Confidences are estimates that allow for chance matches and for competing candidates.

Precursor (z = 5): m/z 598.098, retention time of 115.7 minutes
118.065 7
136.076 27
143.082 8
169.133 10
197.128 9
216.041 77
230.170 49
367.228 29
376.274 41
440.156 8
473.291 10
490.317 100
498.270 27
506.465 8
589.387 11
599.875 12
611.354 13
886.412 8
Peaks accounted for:
- Imm-Y, 136.076
- internal-PV-CO, 169.133
- internal-PV, 197.128
- Imm-Y(ph), 216.041
- cleaved tag, 230.170
- b1, 367.228
- y1, 376.274
- internal-PVY[Phospho], 440.156
- y2-NH3, 473.291
- y2, 490.317
- b2, 498.270
- y3, 589.387
- b3, 611.354
Candidate peptides:
1. [TMT6plex]-HMLGEDDYTRPPEPVY[Phospho]STVNK[TMT6plex]: 30%
2. [TMT6plex]-HMLGEDDY[Phospho]TRPPEPVYSTVNK[TMT6plex]: 25%
3. [TMT6plex]-HMLGEDDYT[Phospho]RPPEPVYSTVNK[TMT6plex]: 15%
4. [TMT6plex]-HMLGEDDYTRPPEPVYS[Phospho]TVNK[TMT6plex]: 10%
Positional isomers that this scan does not fully resolve.
Source protein: Disks large homolog 2 (Dlg2, Q91XM9); Location: 333-353; Species: Mus musculus; Precursor neutral mass: 2985.454 Da

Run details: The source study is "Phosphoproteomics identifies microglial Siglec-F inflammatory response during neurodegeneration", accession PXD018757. The material is from Mus musculus. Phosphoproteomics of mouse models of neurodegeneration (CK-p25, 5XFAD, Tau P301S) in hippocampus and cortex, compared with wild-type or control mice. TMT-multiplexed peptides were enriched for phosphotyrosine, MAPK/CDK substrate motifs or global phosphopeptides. The proteins were cleaved with trypsin. The experiment used HCD for fragmentation.